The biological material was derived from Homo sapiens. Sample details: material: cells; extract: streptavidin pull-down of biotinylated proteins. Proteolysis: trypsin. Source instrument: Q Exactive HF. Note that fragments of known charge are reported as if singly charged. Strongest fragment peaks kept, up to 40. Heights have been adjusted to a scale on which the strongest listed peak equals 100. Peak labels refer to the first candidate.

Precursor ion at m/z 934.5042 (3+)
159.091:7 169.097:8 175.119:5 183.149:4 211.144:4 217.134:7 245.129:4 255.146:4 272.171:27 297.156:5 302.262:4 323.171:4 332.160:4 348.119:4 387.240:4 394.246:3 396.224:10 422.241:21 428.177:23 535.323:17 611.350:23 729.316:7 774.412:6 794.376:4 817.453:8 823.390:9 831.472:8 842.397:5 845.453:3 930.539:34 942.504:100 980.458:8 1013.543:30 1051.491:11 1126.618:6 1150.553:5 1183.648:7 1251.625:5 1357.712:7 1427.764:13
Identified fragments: 175.12 [y1] | 387.24 [y7^2] | 396.22 [b5]
Possible identities: {"GVAPALKEVSMPDADGLFMVTTAVIIR": 0.25, "PAQHVQALLGYRYPSNLQLFSRSR": 0.25, "something else": 0.50}
Measured neutral mass: 2800.491 Da